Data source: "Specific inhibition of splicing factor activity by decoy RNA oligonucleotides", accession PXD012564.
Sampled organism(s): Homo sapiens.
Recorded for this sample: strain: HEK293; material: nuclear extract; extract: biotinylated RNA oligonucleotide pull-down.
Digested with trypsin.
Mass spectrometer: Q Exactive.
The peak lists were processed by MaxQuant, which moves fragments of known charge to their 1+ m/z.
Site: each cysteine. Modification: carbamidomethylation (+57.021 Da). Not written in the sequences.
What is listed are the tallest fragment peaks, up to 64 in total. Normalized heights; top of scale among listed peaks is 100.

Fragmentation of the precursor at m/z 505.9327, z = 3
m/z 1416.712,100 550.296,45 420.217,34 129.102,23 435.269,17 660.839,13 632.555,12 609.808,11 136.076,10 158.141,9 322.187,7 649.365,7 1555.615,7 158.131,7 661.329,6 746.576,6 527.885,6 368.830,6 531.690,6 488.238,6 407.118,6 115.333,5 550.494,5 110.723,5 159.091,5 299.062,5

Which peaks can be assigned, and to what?
immonium Y (136.076), y2 (322.187), y3 (435.269), y4 (550.296), y9²⁺ (609.808), y5 (649.365), y11 (1416.712)

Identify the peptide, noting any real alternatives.
- VPTYKDYVDLFR (prob. 0.99)